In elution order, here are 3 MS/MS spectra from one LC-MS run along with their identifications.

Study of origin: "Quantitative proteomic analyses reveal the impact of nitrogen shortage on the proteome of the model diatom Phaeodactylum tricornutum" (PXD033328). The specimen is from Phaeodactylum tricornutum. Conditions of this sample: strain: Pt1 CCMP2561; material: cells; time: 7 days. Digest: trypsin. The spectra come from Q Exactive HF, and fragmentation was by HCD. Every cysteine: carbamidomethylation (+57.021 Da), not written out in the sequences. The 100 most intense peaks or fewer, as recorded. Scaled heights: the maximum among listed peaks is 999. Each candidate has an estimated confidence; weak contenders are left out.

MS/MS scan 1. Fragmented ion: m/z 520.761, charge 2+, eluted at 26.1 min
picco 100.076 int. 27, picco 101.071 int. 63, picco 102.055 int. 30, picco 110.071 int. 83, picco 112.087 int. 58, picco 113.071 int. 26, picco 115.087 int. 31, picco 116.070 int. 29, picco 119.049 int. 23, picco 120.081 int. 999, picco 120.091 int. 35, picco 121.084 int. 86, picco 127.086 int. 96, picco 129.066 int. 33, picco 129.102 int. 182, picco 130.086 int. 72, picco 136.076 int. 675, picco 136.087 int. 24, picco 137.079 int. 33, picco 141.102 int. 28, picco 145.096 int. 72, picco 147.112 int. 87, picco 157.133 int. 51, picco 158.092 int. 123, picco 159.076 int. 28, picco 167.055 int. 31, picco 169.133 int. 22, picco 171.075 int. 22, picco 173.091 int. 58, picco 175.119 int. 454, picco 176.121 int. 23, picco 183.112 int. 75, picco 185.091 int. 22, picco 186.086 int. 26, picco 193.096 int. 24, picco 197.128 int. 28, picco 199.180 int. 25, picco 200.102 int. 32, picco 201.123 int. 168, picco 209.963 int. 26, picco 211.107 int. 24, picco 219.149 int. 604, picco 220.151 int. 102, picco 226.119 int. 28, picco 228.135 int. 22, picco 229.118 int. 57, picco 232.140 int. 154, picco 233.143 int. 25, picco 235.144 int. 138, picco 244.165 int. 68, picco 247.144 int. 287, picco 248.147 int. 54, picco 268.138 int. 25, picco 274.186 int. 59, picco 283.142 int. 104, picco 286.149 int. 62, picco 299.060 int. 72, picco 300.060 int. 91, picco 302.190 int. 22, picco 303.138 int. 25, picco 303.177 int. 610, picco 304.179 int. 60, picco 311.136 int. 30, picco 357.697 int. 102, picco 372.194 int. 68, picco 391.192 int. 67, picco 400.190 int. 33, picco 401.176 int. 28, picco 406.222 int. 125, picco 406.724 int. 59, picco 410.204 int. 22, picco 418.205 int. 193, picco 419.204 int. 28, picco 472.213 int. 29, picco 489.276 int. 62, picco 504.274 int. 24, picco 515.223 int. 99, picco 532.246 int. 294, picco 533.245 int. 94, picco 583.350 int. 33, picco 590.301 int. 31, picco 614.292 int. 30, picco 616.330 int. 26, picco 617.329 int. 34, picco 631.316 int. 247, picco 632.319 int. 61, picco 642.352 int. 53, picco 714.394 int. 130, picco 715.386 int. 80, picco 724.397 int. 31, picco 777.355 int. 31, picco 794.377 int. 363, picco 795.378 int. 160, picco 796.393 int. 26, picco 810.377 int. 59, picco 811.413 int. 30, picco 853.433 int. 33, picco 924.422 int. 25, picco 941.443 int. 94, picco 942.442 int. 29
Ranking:
1) VFYVNN[+0.9840]GAR, 0.99
Precursor neutral mass: 1039.507 Da
Order not fixed by the main ion series: G7-A8
Identified fragments:
101.07  int(GA-CO)
112.09  immonium R-NH3
120.08  immonium F
121.08  immonium F 13C
129.07  int(GA)
136.08  immonium Y
137.08  immonium Y 13C
158.09  y1-NH3
175.12  y1
176.12  y1 13C
219.15  a2
220.15  a2 13C
247.14  b2
248.15  b2 13C
283.14  int(FY-CO)
286.15  y3-NH3
303.18  y3
304.18  y3 13C
311.14  int(FY)
400.19  y4-H2O
401.18  y4-NH3
410.20  b3
418.21  y4
419.20  y4 13C
515.22  y5-NH3
532.25  y5
533.25  y5 13C
614.29  y6-NH3
631.32  y6
632.32  y6 13C
777.36  b7-H2O
794.38  y7
795.38  y7 13C
924.42  y8-NH3
941.44  y8
942.44  y8 13C

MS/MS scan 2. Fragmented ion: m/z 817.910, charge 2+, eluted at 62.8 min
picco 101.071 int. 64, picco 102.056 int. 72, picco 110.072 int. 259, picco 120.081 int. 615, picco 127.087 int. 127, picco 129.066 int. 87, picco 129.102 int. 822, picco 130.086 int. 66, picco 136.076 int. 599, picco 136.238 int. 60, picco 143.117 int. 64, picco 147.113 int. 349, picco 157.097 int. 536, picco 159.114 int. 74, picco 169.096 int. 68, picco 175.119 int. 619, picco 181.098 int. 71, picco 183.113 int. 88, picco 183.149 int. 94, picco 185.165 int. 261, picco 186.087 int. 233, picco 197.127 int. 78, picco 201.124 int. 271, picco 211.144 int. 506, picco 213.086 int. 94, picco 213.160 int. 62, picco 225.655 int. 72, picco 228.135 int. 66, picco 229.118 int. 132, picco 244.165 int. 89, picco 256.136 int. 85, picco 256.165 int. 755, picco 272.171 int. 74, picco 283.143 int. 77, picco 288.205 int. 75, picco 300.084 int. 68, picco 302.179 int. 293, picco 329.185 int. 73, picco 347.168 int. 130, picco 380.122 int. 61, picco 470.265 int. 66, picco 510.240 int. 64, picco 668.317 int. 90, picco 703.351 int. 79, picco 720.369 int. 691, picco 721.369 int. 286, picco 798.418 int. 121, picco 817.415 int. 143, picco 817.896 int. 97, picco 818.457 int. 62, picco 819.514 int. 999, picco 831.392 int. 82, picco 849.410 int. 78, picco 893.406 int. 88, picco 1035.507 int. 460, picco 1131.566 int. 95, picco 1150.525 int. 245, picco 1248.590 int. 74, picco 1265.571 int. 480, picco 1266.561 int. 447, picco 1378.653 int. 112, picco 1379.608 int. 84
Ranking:
1) GVVLN[+0.9840]DSVEPLYGDR with an M+1 precursor, 0.90
Precursor neutral mass: 1633.805 Da (M+1 peak)
Order not fixed by the main ion series: G1-V2, S7-V8, P10-L11, G13-D14
Identified fragments:
102.06  immonium E
129.10  a2
136.08  immonium Y
157.10  b2
175.12  y1
183.15  int(PL-CO)
185.17  int(VL-CO)
201.12  int(LN[+0.9840]-CO)
211.14  int(PL)
213.16  int(VL)
229.12  int(LN[+0.9840])
256.17  b3
347.17  y3
510.24  y4
668.32  b7-H2O
703.35  y6-NH3
720.37  y6
721.37  y6 13C
831.39  y7-H2O
849.41  y7
1035.51  y9
1150.53  y10
1265.57  y11
1378.65  y12

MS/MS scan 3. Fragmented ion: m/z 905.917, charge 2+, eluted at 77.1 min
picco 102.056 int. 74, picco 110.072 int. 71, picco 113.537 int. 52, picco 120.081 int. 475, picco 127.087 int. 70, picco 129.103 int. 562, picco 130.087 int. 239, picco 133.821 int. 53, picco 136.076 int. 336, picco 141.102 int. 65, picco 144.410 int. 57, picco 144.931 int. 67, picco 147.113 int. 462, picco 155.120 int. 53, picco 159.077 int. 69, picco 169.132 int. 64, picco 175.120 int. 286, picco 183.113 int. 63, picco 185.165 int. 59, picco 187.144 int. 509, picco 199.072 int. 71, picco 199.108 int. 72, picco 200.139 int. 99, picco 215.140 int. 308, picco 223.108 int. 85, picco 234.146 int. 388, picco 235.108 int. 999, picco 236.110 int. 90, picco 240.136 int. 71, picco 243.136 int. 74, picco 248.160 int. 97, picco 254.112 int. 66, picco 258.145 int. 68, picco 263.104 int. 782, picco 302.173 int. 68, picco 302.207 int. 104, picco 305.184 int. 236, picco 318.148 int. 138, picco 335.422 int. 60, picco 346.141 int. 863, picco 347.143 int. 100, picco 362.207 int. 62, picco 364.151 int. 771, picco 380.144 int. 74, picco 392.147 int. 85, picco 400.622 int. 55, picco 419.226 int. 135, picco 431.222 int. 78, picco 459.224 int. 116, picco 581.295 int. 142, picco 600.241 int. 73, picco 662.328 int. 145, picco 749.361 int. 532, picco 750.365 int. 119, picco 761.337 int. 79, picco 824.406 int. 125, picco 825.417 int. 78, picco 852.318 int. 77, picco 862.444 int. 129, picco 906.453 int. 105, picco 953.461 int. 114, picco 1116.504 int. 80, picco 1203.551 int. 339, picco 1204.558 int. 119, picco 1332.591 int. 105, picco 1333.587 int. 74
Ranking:
1) DFTLESYEKDFEASK with an M+2 precursor, 0.99
Precursor neutral mass: 1809.819 Da (M+2 peak)
Order not fixed by the main ion series: D1-F2, S6-Y7, K9-D10, F11-E12
Identified fragments:
102.06  immonium E
120.08  immonium F
129.10  y1-H2O
130.09  y1-NH3
136.08  immonium Y
147.11  y1
159.08  int(AS)
187.14  int(TL-CO)
215.14  int(TL)
234.15  y2
235.11  a2
236.11  a2 13C
240.14  int(EK-H2O)
243.14  int(LE)
258.15  int(EK)
263.10  b2
305.18  y3
346.14  b3-H2O
347.14  b3-H2O 13C
362.21  int(FTL)
364.15  b3
380.14  int(ESY)
392.15  int(DFE)
459.22  b4-H2O
581.30  y5
824.41  y7
825.42  y7 13C
953.46  y8
1203.55  y10
1204.56  y10 13C
1332.59  y11
1333.59  y11 13C